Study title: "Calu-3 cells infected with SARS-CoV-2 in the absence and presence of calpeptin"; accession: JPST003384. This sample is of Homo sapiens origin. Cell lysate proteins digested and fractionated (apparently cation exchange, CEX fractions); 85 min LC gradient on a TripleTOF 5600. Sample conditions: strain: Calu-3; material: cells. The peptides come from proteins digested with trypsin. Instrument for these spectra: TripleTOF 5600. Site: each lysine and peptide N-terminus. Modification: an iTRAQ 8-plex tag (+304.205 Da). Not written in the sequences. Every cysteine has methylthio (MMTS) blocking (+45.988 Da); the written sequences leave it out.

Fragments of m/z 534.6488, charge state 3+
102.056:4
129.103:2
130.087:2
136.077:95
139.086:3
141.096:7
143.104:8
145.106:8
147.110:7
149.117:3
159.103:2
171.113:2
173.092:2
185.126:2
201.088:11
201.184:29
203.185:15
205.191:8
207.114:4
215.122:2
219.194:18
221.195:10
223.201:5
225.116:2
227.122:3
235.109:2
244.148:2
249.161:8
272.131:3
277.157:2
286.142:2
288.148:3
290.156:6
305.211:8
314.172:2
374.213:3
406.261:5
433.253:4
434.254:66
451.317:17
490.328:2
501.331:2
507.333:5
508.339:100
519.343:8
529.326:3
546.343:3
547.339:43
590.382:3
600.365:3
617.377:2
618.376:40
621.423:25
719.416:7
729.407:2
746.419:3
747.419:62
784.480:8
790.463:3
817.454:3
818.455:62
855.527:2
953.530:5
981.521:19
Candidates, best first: {"EIAEAYLGK": "almost certain"}
Modified residues: only the fixed ones
Chemical formula: C59[13C]14H120N16[15N]2O21
Calculated monoisotopic mass: 1600.9286 Da
Precursor mass error: -2.5 ppm
Bond coverage: 8 of 8
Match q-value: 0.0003
Neutral mass: 1600.925 Da
Residues the ladder does not order: none
Annotated peaks: 102.06 = imm E | 136.08 = imm Y | 171.11 = internal LG | 173.09 = internal AE-28 | 185.13 = internal IA | 201.09 = internal AE | 207.11 = internal AY-28 | 235.11 = internal AY | 249.16 = internal YL-28 | 277.16 = internal YL | 305.21 = intact tag | 314.17 = internal IAE | 406.26 = a1 | 434.25 = b1 | 451.32 = y1 | 490.33 = y2-18 | 508.34 = y2 | 519.34 = a2 | 529.33 = b2-18 | 547.34 = b2 | 590.38 = a3 | 600.37 = b3-18 | 618.38 = b3 | 621.42 = y3 | 729.41 = b4-18 | 747.42 = b4 | 784.48 = y4 | 790.46 = a5 | 818.46 = b5 | 855.53 = y5 | 981.52 = b6